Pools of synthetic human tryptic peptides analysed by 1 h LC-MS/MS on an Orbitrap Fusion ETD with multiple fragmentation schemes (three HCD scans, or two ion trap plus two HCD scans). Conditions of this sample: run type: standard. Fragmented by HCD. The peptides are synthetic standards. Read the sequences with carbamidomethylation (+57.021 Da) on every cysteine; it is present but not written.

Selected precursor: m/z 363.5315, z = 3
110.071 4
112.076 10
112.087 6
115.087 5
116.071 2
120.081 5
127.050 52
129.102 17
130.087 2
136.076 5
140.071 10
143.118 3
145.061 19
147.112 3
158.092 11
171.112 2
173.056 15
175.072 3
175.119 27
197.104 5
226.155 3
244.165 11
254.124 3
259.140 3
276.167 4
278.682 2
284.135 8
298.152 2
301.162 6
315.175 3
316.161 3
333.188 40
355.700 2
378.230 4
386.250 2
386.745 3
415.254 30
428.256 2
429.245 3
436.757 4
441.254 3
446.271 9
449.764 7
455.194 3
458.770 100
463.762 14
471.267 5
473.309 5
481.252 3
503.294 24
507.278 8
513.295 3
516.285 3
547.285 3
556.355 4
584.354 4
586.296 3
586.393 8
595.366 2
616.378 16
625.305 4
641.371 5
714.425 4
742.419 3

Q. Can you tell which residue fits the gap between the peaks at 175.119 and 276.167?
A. Delta = 101.048; match: threonine (T) (residue mass 101.048).

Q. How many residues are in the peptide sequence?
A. The peptide has 11 residues.

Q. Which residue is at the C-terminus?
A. Arginine (R)

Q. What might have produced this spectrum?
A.
1) GDSGRLGLGTR (very high, 99%)

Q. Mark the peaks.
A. 458.770: y9^2+, 333.188: y3, 415.254: y8^2+, 175.119: y1, 503.294: y5, 145.061: a2, 616.378: y6, 173.056: b2, 158.092: y1-17, 446.271: y4, 507.278: y10-18^2+, 449.764: y9-18^2+, 112.087: immonium R-17, 301.162: SGR internal, 378.230: y7-17^2+, 625.305: b7-18, 276.167: y2, 316.161: y3-17, 143.118: LG-28 internal, 516.285: y10^2+, 429.245: y4-17, 386.745: y7^2+, 259.140: y2-17, 315.175: y3-18, 586.296: b6, 171.112: LG internal

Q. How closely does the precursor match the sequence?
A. Using the theoretical m/z of 363.5317, one obtains an error of -0.7 ppm.

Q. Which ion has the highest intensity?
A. mz=458.770; ion=y9^2+; description=the last 9 residues (SGRLGLGTR), charge 2+

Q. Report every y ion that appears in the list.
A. y1, y2, y3, y4, y5, y6, y7, y8, y9 and y10.